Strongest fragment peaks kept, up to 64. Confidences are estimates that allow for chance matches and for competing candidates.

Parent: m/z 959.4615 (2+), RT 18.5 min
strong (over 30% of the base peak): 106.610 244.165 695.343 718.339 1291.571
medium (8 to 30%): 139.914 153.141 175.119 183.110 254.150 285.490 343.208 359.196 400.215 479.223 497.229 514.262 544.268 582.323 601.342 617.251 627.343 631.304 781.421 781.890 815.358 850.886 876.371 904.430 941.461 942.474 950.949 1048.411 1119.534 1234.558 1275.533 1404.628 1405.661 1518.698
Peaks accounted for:
y2+ +PK 244.165
y3+ +D 359.196
y5+ +NA 544.268
y6+ +S 631.304
y7+ +S 718.339
y9+ +SV 904.430
y11+ +NT 1119.534
y12+ +D 1234.558
y13+ +G 1291.571
y15+ +NL 1518.698
b4+ 400.215
b5+ +N 514.262
b6+ +L 627.343
y16-NH3++ 815.358
y17-NH3++ 850.886
b2-H2O+ 183.110
b3-H2O+ 254.150
b5-NH3+ 497.229
precursor-NH3++ 950.949
Call: LSAQNLGDNTSVSSNADPK (99%)
Formula: C77H128N24O33
Matched intensity: 57%
Protein match: Lipoprotein (Celly_2129, F0REX5)
Taxon: Cellulophaga lytica
Order not shown by the fragments: L1-Q4, N9-T10, S11-V12, N15-A16, P18-K19

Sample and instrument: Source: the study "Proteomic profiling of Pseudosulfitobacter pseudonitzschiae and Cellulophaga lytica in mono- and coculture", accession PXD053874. The study covers Cellulophaga lytica and Pseudosulfitobacter pseudonitzschiae. The sample: material: cells from agar colonies; medium: RMAR agar (1.2% agar). For digestion, trypsin was used. The instrument was Orbitrap Exploris 480, and the fragmentation method was HCD.